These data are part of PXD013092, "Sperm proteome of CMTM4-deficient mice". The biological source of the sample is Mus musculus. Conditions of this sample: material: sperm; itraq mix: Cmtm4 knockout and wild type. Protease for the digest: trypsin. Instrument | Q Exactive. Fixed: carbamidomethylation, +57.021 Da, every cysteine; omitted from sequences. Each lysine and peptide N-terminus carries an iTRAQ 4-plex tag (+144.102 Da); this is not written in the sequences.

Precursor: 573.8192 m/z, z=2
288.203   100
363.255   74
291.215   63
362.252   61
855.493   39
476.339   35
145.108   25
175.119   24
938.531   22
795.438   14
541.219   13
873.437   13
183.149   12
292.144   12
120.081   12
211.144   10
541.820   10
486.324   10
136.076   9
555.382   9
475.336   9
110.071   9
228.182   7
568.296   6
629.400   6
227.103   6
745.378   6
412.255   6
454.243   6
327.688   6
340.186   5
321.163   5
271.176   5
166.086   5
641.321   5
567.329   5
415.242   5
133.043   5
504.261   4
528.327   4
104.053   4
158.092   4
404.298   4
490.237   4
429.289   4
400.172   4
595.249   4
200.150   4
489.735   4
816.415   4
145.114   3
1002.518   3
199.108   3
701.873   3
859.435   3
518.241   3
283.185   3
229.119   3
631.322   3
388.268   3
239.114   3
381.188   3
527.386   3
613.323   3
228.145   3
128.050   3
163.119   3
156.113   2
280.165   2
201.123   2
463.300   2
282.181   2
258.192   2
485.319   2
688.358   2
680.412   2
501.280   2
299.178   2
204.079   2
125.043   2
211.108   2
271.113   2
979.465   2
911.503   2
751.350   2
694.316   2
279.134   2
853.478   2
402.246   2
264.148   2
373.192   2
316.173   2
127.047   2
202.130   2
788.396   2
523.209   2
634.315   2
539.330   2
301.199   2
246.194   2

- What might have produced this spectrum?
  - M(+15.99)PELIDIR (prob. 98%)

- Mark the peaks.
  175.119: y1
288.203: y2
629.400: y5
855.493: y7
292.144: b1
518.241: b3
631.322: b4
859.435: b6
158.092: y1-NH3
271.176: y2-NH3
454.243: b3-CH4SO
567.329: b4-CH4SO
680.412: b5-CH4SO
795.438: b6-CH4SO
264.148: a1
541.820: precursor-CH4SO²⁺
340.186: PEL internal
568.296: PELID internal
104.053: immonium M
145.108: tag ion

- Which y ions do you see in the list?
  y1, y2, y5 and y7.

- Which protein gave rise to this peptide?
  Long-chain-fatty-acid--CoA ligase 1 (Acsl1, P41216), residues 12 to 19.